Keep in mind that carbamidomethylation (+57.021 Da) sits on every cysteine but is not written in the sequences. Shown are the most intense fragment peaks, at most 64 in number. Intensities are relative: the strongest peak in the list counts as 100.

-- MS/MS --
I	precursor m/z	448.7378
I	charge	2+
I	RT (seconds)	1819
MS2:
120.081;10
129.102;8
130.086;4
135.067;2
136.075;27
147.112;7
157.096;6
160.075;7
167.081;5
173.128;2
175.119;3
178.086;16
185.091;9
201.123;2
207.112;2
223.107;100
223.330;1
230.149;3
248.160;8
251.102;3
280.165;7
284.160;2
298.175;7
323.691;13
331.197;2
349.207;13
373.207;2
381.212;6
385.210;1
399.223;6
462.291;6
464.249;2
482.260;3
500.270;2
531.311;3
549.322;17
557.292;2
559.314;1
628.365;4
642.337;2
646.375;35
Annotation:
147.112 → y(1)
248.160 → y(2)
349.207 → y(3)
462.291 → y(4)
549.322 → y(5)
646.375 → y(6)
323.691 → y(6)++
251.102 → b(2)
129.102 → y(1)-H2O
130.086 → y(1)-NH3
230.149 → y(2)-H2O
331.197 → y(3)-H2O
531.311 → y(5)-H2O
628.365 → y(6)-H2O
223.107 → a(2)
157.096 → internal-PS-CO
167.081 → internal-PS-H2O
173.128 → internal-SL-CO
185.091 → internal-PS
201.123 → internal-SL
280.165 → internal-PSL-H2O
298.175 → internal-PSL
399.223 → internal-PSLT
500.270 → internal-PSLTT
136.075 → immonium Y
First choice: SYPSLTTK
Est. probability: 0.99
Modifications: none
Monoisotopic mass: 895.4651 Da
Precursor mass error: -4.5 ppm
Backbone bonds with an ion: 6 of 7
From protein: 116 kDa U5 small nuclear ribonucleoprotein component (Eftud2, O08810)
Location: 612-619
Species: Mus musculus
Observed mass: 895.461 Da
Stretches of unproven order: S1-Y2

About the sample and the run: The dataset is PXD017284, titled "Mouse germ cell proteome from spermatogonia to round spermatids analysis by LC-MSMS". The sample was obtained from Mus musculus. Recorded for this sample: material: male germ cells; fraction: fraction 3. Digestion protease: trypsin. Recorded with HCD fragmentation (instrument: Q Exactive HF).